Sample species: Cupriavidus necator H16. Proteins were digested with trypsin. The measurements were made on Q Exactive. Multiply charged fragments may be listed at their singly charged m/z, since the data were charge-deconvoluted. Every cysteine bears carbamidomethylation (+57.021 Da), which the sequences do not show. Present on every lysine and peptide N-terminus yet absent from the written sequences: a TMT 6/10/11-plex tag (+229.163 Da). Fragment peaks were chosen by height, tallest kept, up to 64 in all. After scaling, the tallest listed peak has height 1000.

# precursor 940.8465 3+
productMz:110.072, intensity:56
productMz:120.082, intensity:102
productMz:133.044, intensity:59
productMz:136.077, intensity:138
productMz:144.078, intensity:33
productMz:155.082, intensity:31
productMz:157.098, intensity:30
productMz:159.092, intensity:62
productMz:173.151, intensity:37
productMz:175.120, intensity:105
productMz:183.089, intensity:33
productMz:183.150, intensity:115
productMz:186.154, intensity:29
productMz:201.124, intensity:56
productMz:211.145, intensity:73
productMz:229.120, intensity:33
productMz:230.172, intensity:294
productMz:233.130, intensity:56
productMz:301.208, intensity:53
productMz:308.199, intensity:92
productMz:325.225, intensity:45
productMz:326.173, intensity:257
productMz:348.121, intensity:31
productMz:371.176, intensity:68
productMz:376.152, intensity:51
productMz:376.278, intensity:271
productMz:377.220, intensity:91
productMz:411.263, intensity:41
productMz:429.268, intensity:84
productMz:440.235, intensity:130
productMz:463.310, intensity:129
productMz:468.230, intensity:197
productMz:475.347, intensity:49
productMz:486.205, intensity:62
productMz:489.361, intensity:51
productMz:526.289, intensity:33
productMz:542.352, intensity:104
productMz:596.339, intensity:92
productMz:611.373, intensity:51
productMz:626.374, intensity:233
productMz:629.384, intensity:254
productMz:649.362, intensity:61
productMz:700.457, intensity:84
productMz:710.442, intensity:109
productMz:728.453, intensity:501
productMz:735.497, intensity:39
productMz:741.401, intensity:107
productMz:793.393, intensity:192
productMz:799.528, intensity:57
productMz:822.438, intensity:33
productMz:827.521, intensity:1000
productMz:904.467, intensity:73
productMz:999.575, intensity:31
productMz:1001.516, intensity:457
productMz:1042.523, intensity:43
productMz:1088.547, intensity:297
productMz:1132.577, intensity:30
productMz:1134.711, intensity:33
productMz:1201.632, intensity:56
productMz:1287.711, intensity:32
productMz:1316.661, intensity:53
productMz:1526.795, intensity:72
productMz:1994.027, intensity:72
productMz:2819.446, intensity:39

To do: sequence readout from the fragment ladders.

The precursor is at m/z 940.8465, its charge is 3+, and its neutral mass is 2819.518 Da.

The y ions, taken from the C-terminus, build up from water plus a proton (19.018):
y1 376.278: +357.260 = K(+229.16)
y2 463.310: +87.032 = S
y3 626.374: +163.064 = Y
y4 741.401: +115.027 = D
y5 904.467: +163.066 = Y
y6 1001.516: +97.049 = P
y7 1088.547: +87.031 = S
y8 1201.632: +113.085 = L/I
y9 1316.661: +115.029 = D
y11 1526.795: +210.134 = tentatively L/I + P, order unknown
y? 1994.027: +467.232 = a gap, left open
Spacing between the final y ion and MH+: 826.50 = a gap, left open

b series from the N-terminal end, starting value H+ (1.007):
b1 301.208: +300.201 = A with the terminal +229.16
b2 429.268: +128.060 = Q
b3 542.352: +113.084 = L/I
b4 629.384: +87.032 = S
b5 728.453: +99.069 = V
b6 827.521: +99.068 = V
b? 1134.711: +307.190 = a gap, left open

Between the cleavages of b 1134.711 and y 1526.795, by the precursor mass: 160.03 = C(+57.02)

The steps fix AQLSVV[307.190]C[210.134]DLSPYDYSK, where a mass stands for residues that they leave open. L stands for leucine or isoleucine, which have the same mass.

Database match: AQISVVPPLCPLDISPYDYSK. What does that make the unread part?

307.190: PPL, 307.190 by calculation
210.134: PL, 210.137 by calculation
Peptide mass: 2819.518 Da (calculated).

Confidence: almost certain
Interpreted peaks: 133.044 -> imm(C(cam)) | 136.077 -> imm(Y) | 183.150 -> internal-PL-CO | 201.124 -> internal-IS | 211.145 -> internal-PL | 229.120 -> internal-LD | 230.172 -> whole tag | 301.208 -> b1 | 308.199 -> internal-PPL | 326.173 -> internal-PLD | 371.176 -> internal-PLC | 376.152 -> internal-PYD | 376.278 -> y1 | 429.268 -> b2 | 463.310 -> y2 | 468.230 -> internal-PPLC | 486.205 -> internal-CPLD | 526.289 -> internal-PLDIS | 542.352 -> b3 | 611.373 -> b4-H2O | 626.374 -> y3 | 629.384 -> b4 | 700.457 -> a5 | 710.442 -> b5-H2O | 728.453 -> b5 | 741.401 -> y4 | 799.528 -> a6 | 827.521 -> b6 | 904.467 -> y5 | 1001.516 -> y6 | 1088.547 -> y7 | 1134.711 -> b9 | 1201.632 -> y8 | 1316.661 -> y9 | 1526.795 -> y11 | 1994.027 -> y15